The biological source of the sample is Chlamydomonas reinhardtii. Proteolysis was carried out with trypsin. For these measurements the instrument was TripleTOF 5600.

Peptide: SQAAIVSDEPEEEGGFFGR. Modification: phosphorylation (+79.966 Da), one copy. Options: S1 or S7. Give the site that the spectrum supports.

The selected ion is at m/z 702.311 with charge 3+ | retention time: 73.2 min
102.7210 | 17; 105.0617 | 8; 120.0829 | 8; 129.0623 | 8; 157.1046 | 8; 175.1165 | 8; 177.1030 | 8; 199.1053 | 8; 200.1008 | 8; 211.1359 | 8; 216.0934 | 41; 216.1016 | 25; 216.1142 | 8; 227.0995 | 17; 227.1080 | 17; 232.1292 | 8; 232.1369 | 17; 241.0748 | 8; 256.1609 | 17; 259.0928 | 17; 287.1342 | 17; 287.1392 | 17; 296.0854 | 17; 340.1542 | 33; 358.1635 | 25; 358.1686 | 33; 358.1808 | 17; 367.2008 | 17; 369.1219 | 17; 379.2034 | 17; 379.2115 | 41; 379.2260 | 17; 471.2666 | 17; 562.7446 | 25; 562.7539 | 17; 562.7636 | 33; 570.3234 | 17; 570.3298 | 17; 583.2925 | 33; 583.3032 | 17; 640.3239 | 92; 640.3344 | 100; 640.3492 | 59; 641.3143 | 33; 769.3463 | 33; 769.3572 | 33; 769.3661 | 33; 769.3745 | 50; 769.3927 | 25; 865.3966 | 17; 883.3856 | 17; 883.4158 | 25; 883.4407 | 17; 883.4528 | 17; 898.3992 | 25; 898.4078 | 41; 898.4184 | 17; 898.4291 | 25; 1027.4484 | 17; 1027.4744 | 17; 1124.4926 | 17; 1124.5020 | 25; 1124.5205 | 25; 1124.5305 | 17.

With the modification on S7 there is a fit to b2 at 216.1016, b3 at 287.1342 and b4 at 358.1686; with it on S1 there is not. The site turns out to be S7: SQAAIVS(+79.97)DEPEEEGGFFGR.

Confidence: 99%
Interpreted peaks: {"175.12": "y1", "232.14": "y2", "379.21": "y3", "583.30": "y5", "640.32": "y6", "769.37": "y7", "898.41": "y8", "1027.45": "y9", "1124.50": "y10", "562.75": "y10++", "216.10": "b2", "287.13": "b3", "358.17": "b4", "570.32": "b6", "883.42": "b9-H3PO4", "120.08": "imm(F)"}